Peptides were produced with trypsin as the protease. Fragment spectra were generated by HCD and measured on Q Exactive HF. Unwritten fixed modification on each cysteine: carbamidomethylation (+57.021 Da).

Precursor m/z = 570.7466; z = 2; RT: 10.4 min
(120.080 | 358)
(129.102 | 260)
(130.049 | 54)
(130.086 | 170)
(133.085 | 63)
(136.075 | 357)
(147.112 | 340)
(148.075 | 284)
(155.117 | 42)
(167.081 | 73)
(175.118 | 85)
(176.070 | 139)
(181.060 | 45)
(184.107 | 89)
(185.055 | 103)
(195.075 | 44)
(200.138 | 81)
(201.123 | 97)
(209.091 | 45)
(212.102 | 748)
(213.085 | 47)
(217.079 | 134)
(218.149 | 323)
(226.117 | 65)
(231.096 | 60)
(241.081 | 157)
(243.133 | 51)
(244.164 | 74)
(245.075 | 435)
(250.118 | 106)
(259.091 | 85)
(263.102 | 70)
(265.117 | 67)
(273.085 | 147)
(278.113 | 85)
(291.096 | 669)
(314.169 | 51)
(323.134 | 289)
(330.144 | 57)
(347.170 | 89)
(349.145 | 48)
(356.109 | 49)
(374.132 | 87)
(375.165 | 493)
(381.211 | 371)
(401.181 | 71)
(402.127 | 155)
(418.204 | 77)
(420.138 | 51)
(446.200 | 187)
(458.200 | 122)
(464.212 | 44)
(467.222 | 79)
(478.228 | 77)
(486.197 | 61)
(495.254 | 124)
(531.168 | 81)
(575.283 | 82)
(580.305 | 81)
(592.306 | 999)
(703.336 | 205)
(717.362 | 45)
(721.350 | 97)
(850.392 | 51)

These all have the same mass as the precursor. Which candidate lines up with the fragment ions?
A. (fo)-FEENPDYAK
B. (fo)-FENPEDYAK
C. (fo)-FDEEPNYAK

Result: C, (fo)-FDEEPNYAK.

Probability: 0.85
Assigned peaks: {"imm. F": 120.080, "y1-H2O": 129.102, "y1-NH3": 130.086, "imm. Y": 136.075, "y1": 147.112, "a1": 148.075, "b1": 176.070, "int(PN-CO)": 184.107, "y2-H2O": 200.138, "y2-NH3": 201.123, "int(PN)": 212.102, "int(DE-CO)": 217.079, "y2": 218.149, "int(EE-CO)": 231.096, "int(EE-H2O)": 241.081, "int(DE)": 245.075, "int(NY-CO)": 250.118, "int(EE)": 259.091, "a2": 263.102, "b2-H2O": 273.085, "int(NY)": 278.113, "b2": 291.096, "int(PNY)": 375.165, "y3": 381.211, "b3-H2O": 402.127, "b3": 420.138, "int(PNYA)": 446.200, "y4-NH3": 478.228, "y4": 495.254, "b4-H2O": 531.168, "y5-NH3": 575.283, "y5": 592.306, "y6-H2O": 703.336, "y6": 721.350, "y7": 850.392}